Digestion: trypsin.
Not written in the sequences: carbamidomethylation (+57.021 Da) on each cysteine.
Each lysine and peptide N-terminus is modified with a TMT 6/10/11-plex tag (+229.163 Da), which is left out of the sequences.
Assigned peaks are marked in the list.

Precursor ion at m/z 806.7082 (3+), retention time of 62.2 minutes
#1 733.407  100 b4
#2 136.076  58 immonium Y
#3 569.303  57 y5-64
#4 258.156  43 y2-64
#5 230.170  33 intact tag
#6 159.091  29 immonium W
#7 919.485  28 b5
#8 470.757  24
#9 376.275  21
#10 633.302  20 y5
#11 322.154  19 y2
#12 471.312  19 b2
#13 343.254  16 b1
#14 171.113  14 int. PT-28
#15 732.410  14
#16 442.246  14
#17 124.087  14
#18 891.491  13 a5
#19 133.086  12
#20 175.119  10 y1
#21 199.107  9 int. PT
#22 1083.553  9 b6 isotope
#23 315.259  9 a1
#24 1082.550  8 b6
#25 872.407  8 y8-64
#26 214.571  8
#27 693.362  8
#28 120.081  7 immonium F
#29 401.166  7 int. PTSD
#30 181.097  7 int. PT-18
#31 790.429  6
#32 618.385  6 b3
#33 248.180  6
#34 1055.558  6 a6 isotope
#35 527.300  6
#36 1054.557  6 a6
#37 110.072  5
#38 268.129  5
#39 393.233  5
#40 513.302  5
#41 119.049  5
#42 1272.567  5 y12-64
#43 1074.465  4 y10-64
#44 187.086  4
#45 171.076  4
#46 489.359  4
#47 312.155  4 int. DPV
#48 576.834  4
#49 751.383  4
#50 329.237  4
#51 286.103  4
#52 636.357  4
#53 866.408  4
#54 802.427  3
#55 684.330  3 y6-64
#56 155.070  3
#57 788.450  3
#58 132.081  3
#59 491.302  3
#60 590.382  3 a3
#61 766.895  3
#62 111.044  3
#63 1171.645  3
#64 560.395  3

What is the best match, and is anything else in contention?
IQFDWYPTSDSTDPVDM(+15.99)R
ID confidence: 0.99

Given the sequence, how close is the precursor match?
From the calculated m/z, 806.7089, an error of -0.9 ppm follows.

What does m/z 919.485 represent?
mz=919.485; ion=b5; description=the first 5 residues (IQFDW), charge 1+

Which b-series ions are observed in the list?
b1, b2, b3, b4, b5 and b6.